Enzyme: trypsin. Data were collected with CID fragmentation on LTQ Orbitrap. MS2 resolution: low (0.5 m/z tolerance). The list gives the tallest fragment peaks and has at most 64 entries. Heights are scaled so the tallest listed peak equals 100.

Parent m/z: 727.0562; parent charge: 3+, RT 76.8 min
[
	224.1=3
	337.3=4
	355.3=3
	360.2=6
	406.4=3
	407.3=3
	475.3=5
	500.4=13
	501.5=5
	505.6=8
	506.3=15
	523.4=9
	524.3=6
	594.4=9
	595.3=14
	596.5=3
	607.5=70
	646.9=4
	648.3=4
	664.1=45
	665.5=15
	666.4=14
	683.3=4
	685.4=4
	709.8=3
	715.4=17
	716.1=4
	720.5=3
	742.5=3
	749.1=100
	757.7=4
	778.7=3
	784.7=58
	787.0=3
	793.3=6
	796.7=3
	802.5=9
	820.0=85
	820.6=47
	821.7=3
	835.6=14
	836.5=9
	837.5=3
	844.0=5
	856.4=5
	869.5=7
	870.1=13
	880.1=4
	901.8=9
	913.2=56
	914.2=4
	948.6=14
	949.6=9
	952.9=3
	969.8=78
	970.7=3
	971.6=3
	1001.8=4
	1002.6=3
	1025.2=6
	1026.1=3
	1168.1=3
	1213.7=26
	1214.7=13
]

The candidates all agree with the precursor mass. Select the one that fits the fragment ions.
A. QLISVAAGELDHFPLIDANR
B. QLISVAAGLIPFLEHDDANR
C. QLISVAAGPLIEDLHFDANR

Candidate B: QLISVAAGLIPFLEHDDANR. The b and y ion matches total 14 for A, 17 for B and 14 for C.

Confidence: 0.99
Fragment annotation: y13^2 at 749.1, y15^2 at 820.0, y18^2 at 969.8, y10^2 at 607.5, y14^2 at 784.7, y17^2 at 913.2, y11^2 at 664.1, y10 at 1213.7, b7-H2O at 665.5, b6-NH3 at 595.3, b10-H2O at 948.6, b9-H2O at 835.6, y10 iso1 at 1214.7, b6-H2O at 594.4, b17-H2O^2 at 901.8, b10-H2O iso1 at 949.6, y16^2 at 869.5, y3 at 360.2, y4 at 475.3, y7 at 856.4, b7 at 683.3, b3-H2O at 337.3, b2-H2O at 224.1, b3 at 355.3, b6-NH3 iso1 at 596.5, y12^2 at 720.5